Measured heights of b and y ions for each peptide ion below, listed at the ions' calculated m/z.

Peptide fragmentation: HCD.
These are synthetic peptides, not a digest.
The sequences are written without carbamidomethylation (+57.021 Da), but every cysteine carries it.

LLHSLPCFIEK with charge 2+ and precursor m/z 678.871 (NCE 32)
m/z=147.113, ab=21, ion=y1
m/z=227.175, ab=8, ion=b2
m/z=276.155, ab=17, ion=y2
m/z=364.234, ab=41, ion=b3
m/z=389.239, ab=8, ion=y3
m/z=451.266, ab=12, ion=b4
m/z=484.755, ab=3, ion=b8++
m/z=536.308, ab=5, ion=y4
m/z=564.350, ab=10, ion=b5
m/z=565.787, ab=100, ion=y9++
m/z=622.329, ab=7, ion=y10++
m/z=793.391, ab=69, ion=y6
m/z=821.434, ab=3, ion=b7
m/z=906.475, ab=20, ion=y7
m/z=968.502, ab=9, ion=b8
m/z=993.507, ab=52, ion=y8
m/z=1130.566, ab=13, ion=y9
m/z=1210.629, ab=3, ion=b10

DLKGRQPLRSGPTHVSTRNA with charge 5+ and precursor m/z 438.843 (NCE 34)
m/z=204.098, ab=2, ion=y2
m/z=229.118, ab=3, ion=b2
m/z=231.127, ab=2, ion=y4++
m/z=324.177, ab=1, ion=y6++
m/z=349.701, ab=3, ion=b6++
m/z=360.199, ab=2, ion=y3
m/z=392.707, ab=7, ion=y7++
m/z=398.227, ab=1, ion=b7++
m/z=403.567, ab=4, ion=b11+++
m/z=435.918, ab=3, ion=b12+++
m/z=461.247, ab=15, ion=y4
m/z=469.600, ab=9, ion=b13+++
m/z=498.271, ab=4, ion=y14+++
m/z=515.287, ab=5, ion=b14+++
m/z=548.279, ab=100, ion=y5
m/z=576.336, ab=12, ion=b10++
m/z=577.320, ab=3, ion=b16+++
m/z=604.847, ab=6, ion=b11++
m/z=647.347, ab=37, ion=y6
m/z=703.897, ab=18, ion=b13++

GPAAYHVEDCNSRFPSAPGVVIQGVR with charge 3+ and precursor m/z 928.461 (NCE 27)
m/z=155.081, ab=14, ion=b2
m/z=175.119, ab=18, ion=y1
m/z=226.119, ab=20, ion=b3
m/z=297.156, ab=19, ion=b4
m/z=460.219, ab=16, ion=b5
m/z=462.785, ab=7, ion=y9++
m/z=597.278, ab=26, ion=b6
m/z=696.346, ab=26, ion=b7
m/z=729.315, ab=8, ion=b13++
m/z=802.849, ab=9, ion=b14++
m/z=825.389, ab=13, ion=b8
m/z=922.483, ab=100, ion=y17++
m/z=924.562, ab=19, ion=y9
m/z=940.416, ab=11, ion=b9
m/z=979.997, ab=15, ion=y18++
m/z=1044.518, ab=67, ion=y19++
m/z=1094.052, ab=46, ion=y20++
m/z=1162.582, ab=65, ion=y21++
m/z=1163.058, ab=78, ion=b22++
m/z=1244.114, ab=21, ion=y22++
m/z=1279.632, ab=13, ion=y23++

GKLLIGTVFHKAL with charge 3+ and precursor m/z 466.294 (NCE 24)
m/z=132.102, ab=9, ion=y1
m/z=186.124, ab=45, ion=b2
m/z=203.139, ab=5, ion=y2
m/z=234.650, ab=3, ion=y4++
m/z=299.208, ab=15, ion=b3
m/z=308.184, ab=19, ion=y5++
m/z=331.234, ab=11, ion=y3
m/z=342.226, ab=2, ion=b7++
m/z=357.719, ab=8, ion=y6++
m/z=391.760, ab=1, ion=b8++
m/z=408.242, ab=4, ion=y7++
m/z=412.292, ab=14, ion=b4
m/z=436.753, ab=22, ion=y8++
m/z=468.293, ab=21, ion=y4
m/z=493.295, ab=38, ion=y9++
m/z=525.376, ab=8, ion=b5
m/z=533.824, ab=1, ion=b10++
m/z=549.837, ab=49, ion=y10++
m/z=582.397, ab=5, ion=b6
m/z=597.872, ab=10, ion=b11++
m/z=606.379, ab=100, ion=y11++
m/z=615.361, ab=33, ion=y5
m/z=633.390, ab=10, ion=b12++
m/z=683.445, ab=14, ion=b7
m/z=714.430, ab=8, ion=y6
m/z=782.513, ab=8, ion=b8
m/z=815.477, ab=3, ion=y7
m/z=872.499, ab=19, ion=y8
m/z=929.582, ab=1, ion=b9
m/z=985.583, ab=9, ion=y9

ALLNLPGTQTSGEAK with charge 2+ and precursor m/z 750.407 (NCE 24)
m/z=147.113, ab=1, ion=y1
m/z=185.128, ab=9, ion=b2
m/z=218.150, ab=2, ion=y2
m/z=298.213, ab=6, ion=b3
m/z=347.193, ab=1, ion=y3
m/z=404.214, ab=1, ion=y4
m/z=412.255, ab=26, ion=b4
m/z=488.241, ab=10, ion=y10++
m/z=491.246, ab=1, ion=y5
m/z=525.340, ab=25, ion=b5
m/z=544.783, ab=3, ion=y11++
m/z=592.294, ab=2, ion=y6
m/z=601.804, ab=1, ion=y12++
m/z=622.392, ab=1, ion=b6
m/z=658.346, ab=4, ion=y13++
m/z=679.414, ab=1, ion=b7
m/z=714.888, ab=1, ion=y14++
m/z=720.352, ab=2, ion=y7
m/z=780.461, ab=1, ion=b8
m/z=821.400, ab=1, ion=y8
m/z=878.421, ab=4, ion=y9
m/z=908.520, ab=1, ion=b9
m/z=975.474, ab=100, ion=y10
m/z=1009.568, ab=1, ion=b10
m/z=1088.558, ab=7, ion=y11
m/z=1096.600, ab=1, ion=b11
m/z=1202.601, ab=8, ion=y12
m/z=1282.664, ab=1, ion=b13
m/z=1315.685, ab=1, ion=y13
m/z=1353.701, ab=1, ion=b14

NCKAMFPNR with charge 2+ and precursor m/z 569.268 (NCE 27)
m/z=175.119, ab=12, ion=y1
m/z=267.145, ab=1, ion=y4++
m/z=275.081, ab=43, ion=b2
m/z=289.162, ab=1, ion=y2
m/z=386.215, ab=30, ion=y3
m/z=403.176, ab=8, ion=b3
m/z=432.231, ab=22, ion=y7++
m/z=474.213, ab=20, ion=b4
m/z=512.247, ab=33, ion=y8++
m/z=533.283, ab=31, ion=y4
m/z=605.253, ab=8, ion=b5
m/z=664.324, ab=47, ion=y5
m/z=735.361, ab=100, ion=y6
m/z=752.322, ab=7, ion=b6
m/z=849.375, ab=2, ion=b7
m/z=863.456, ab=44, ion=y7
m/z=1023.486, ab=1, ion=y8

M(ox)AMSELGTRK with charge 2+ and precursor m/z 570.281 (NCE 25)
m/z=147.113, ab=26, ion=y1
m/z=219.080, ab=63, ion=b2
m/z=303.214, ab=7, ion=y2
m/z=350.120, ab=64, ion=b3
m/z=404.262, ab=6, ion=y3
m/z=437.152, ab=11, ion=b4
m/z=461.245, ab=37, ion=y8++
m/z=461.283, ab=45, ion=y4
m/z=496.763, ab=13, ion=y9++
m/z=497.228, ab=4, ion=b9++
m/z=566.195, ab=11, ion=b5
m/z=574.367, ab=45, ion=y5
m/z=679.279, ab=4, ion=b6
m/z=703.410, ab=29, ion=y6
m/z=790.442, ab=100, ion=y7
m/z=921.482, ab=83, ion=y8
m/z=992.519, ab=14, ion=y9
m/z=993.449, ab=5, ion=b9

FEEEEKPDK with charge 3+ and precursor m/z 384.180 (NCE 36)
m/z=147.113, ab=30, ion=y1
m/z=180.100, ab=3, ion=y3++
m/z=262.140, ab=37, ion=y2
m/z=277.118, ab=11, ion=b2
m/z=359.193, ab=100, ion=y3
m/z=406.161, ab=2, ion=b3
m/z=487.287, ab=17, ion=y4
m/z=616.330, ab=8, ion=y5
m/z=745.373, ab=9, ion=y6
m/z=874.415, ab=1, ion=y7

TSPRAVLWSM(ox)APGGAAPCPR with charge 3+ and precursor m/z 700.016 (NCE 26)
m/z=189.087, ab=2, ion=b2
m/z=272.172, ab=2, ion=y2
m/z=441.716, ab=75, ion=y9++
m/z=456.259, ab=4, ion=b8++
m/z=477.235, ab=13, ion=y10++
m/z=529.255, ab=18, ion=y4
m/z=573.292, ab=13, ion=b10++
m/z=608.811, ab=13, ion=b11++
m/z=612.346, ab=9, ion=b6
m/z=671.329, ab=10, ion=y6
m/z=725.430, ab=15, ion=b7
m/z=728.351, ab=12, ion=y7
m/z=785.372, ab=21, ion=y8
m/z=828.903, ab=4, ion=y16++
m/z=882.425, ab=100, ion=y9
m/z=911.510, ab=13, ion=b8
m/z=953.462, ab=15, ion=y10
m/z=955.480, ab=3, ion=y18++
m/z=998.542, ab=4, ion=b9
m/z=1145.577, ab=10, ion=b10
m/z=1216.614, ab=29, ion=b11

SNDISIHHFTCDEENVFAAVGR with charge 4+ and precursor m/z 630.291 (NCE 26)
m/z=175.119, ab=12, ion=y1
m/z=232.140, ab=6, ion=y2
m/z=310.679, ab=11, ion=y6++
m/z=317.109, ab=8, ion=b3
m/z=331.209, ab=17, ion=y3
m/z=402.246, ab=51, ion=y4
m/z=473.283, ab=83, ion=y5
m/z=562.567, ab=8, ion=b14+++
m/z=620.352, ab=84, ion=y6
m/z=714.304, ab=9, ion=b12++
m/z=778.825, ab=19, ion=b13++
m/z=843.347, ab=38, ion=b14++
m/z=900.368, ab=100, ion=b15++
m/z=949.902, ab=36, ion=b16++

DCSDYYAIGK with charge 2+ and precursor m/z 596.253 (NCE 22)
m/z=147.113, ab=2, ion=y1
m/z=204.134, ab=38, ion=y2
m/z=276.065, ab=49, ion=b2
m/z=317.218, ab=11, ion=y3
m/z=357.695, ab=1, ion=y6++
m/z=363.097, ab=6, ion=b3
m/z=388.255, ab=11, ion=y4
m/z=478.124, ab=6, ion=b4
m/z=538.740, ab=11, ion=y9++
m/z=551.319, ab=12, ion=y5
m/z=641.187, ab=5, ion=b5
m/z=714.382, ab=14, ion=y6
m/z=804.250, ab=3, ion=b6
m/z=829.409, ab=21, ion=y7
m/z=875.288, ab=9, ion=b7
m/z=916.441, ab=100, ion=y8
m/z=988.372, ab=7, ion=b8
m/z=1045.393, ab=1, ion=b9

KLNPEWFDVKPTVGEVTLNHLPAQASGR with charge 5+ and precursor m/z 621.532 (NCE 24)
m/z=175.119, ab=2, ion=y1
m/z=195.608, ab=4, ion=y4++
m/z=232.140, ab=4, ion=y2
m/z=242.186, ab=2, ion=b2
m/z=259.638, ab=4, ion=y5++
m/z=291.666, ab=1, ion=b5++
m/z=319.172, ab=22, ion=y3
m/z=343.683, ab=12, ion=y7++
m/z=356.229, ab=10, ion=b3
m/z=384.706, ab=3, ion=b6++
m/z=388.548, ab=1, ion=y11+++
m/z=390.210, ab=45, ion=y4
m/z=400.225, ab=2, ion=y8++
m/z=422.230, ab=8, ion=y12+++
m/z=453.282, ab=3, ion=b4
m/z=455.253, ab=10, ion=y13+++
m/z=458.240, ab=2, ion=b7++
m/z=468.754, ab=4, ion=y9++
m/z=515.753, ab=2, ion=b8++
m/z=517.274, ab=6, ion=y15+++
m/z=518.268, ab=14, ion=y5
m/z=525.776, ab=16, ion=y10++
m/z=550.297, ab=2, ion=y16+++
m/z=580.970, ab=2, ion=b15+++
m/z=582.318, ab=42, ion=y11++
m/z=582.325, ab=42, ion=b5
m/z=589.305, ab=6, ion=y6
m/z=613.993, ab=2, ion=b16+++
m/z=616.331, ab=7, ion=y18+++
m/z=629.335, ab=2, ion=b10++
m/z=632.841, ab=100, ion=y12++
m/z=647.675, ab=10, ion=b17+++
m/z=659.029, ab=2, ion=y19+++
m/z=682.376, ab=29, ion=y13++
m/z=685.370, ab=2, ion=b18+++
m/z=686.358, ab=30, ion=y7
m/z=692.052, ab=2, ion=y20+++
m/z=723.384, ab=2, ion=b19+++
m/z=728.385, ab=9, ion=b12++
m/z=730.394, ab=14, ion=y21+++
m/z=746.897, ab=4, ion=y14++
m/z=768.404, ab=15, ion=b6
m/z=769.071, ab=7, ion=b20+++
m/z=775.408, ab=10, ion=y15++
m/z=777.919, ab=9, ion=b13++
m/z=779.417, ab=11, ion=y22+++
m/z=799.442, ab=5, ion=y8
m/z=806.430, ab=12, ion=b14++
m/z=841.443, ab=5, ion=y23+++
m/z=862.795, ab=12, ion=b23+++
m/z=870.951, ab=41, ion=b15++
m/z=875.466, ab=2, ion=y17++
m/z=905.482, ab=3, ion=b24+++
m/z=915.472, ab=5, ion=b7
m/z=920.486, ab=8, ion=b16++
m/z=923.992, ab=4, ion=y18++
m/z=971.009, ab=2, ion=b17++
m/z=1030.499, ab=4, ion=b8
m/z=1129.568, ab=6, ion=b9
m/z=1257.663, ab=1, ion=b10

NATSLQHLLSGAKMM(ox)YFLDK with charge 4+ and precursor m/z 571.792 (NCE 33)
m/z=147.113, ab=100, ion=y1
m/z=186.087, ab=65, ion=b2
m/z=262.140, ab=94, ion=y2
m/z=287.135, ab=8, ion=b3
m/z=375.224, ab=38, ion=y3
m/z=388.193, ab=31, ion=y9+++
m/z=522.292, ab=23, ion=y4
m/z=546.267, ab=23, ion=y8++
m/z=557.286, ab=29, ion=y14+++
m/z=610.296, ab=32, ion=y10++
m/z=637.667, ab=16, ion=y16+++
m/z=653.812, ab=93, ion=y11++
m/z=666.678, ab=50, ion=y17+++
m/z=685.356, ab=29, ion=y5
m/z=700.360, ab=50, ion=y18+++
m/z=710.354, ab=83, ion=y12++
m/z=713.352, ab=10, ion=b19+++
m/z=766.896, ab=43, ion=y13++
m/z=832.391, ab=28, ion=y6
m/z=835.426, ab=53, ion=y14++
m/z=899.455, ab=48, ion=y15++
m/z=963.431, ab=35, ion=y7
m/z=1306.617, ab=15, ion=y11